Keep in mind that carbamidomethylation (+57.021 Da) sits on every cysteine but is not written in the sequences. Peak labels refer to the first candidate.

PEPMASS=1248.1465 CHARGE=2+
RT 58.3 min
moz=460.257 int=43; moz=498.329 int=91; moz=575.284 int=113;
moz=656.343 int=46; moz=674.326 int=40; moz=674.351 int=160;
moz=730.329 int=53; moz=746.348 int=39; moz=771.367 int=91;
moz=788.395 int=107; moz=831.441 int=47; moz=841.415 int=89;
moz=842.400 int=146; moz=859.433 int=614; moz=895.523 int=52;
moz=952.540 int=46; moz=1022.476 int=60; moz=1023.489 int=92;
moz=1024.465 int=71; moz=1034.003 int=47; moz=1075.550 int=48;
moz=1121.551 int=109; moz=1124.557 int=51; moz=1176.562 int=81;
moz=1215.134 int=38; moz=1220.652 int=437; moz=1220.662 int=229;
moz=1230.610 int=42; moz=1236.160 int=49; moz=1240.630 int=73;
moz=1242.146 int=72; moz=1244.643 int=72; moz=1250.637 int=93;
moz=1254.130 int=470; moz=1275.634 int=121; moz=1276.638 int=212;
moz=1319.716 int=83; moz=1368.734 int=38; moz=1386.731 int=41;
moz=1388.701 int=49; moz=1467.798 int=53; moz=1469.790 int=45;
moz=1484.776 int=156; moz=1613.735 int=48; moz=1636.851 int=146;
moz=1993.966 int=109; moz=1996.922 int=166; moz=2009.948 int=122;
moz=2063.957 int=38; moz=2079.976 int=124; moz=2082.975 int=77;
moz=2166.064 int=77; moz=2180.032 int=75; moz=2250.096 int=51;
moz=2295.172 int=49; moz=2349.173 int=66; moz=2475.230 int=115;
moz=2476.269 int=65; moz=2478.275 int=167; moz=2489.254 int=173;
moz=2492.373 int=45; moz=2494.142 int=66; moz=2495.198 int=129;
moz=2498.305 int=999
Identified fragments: {"460.257": "b5", "575.284": "b6", "656.343": "b7-H2O", "674.351": "b7", "771.367": "b8-NH3", "788.395": "b8", "831.441": "a9", "841.415": "b9-H2O", "842.400": "b9-NH3", "859.433": "b9", "1176.562": "b12", "1220.652": "y11", "1275.634": "b13", "1319.716": "y12", "1636.851": "y15", "2250.096": "b22", "2349.173": "b23"}
Possible peptides: {"AGAFIDVNAPGYVPSGYDITQLVK": 0.90}
Mods: none; Precursor error: +1.6 ppm; Bonds covered: 9 of 23; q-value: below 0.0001; Observed mass: 2494.278 Da

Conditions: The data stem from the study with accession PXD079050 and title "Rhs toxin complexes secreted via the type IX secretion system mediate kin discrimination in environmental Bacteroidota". The specimen is from Chryseobacterium nematophagum. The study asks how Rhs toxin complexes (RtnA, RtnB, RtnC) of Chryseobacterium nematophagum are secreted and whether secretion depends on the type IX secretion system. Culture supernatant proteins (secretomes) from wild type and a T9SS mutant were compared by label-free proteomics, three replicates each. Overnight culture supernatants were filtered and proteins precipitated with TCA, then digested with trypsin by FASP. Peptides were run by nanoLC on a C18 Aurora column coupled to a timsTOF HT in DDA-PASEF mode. Conditions of this sample: material: culture supernatant (secreted proteins); genotype: wild type; time: overnight culture; extract: TCA precipitation. The proteins were cleaved with trypsin. The mass spectrometer used for acquisition was timsTOF HT.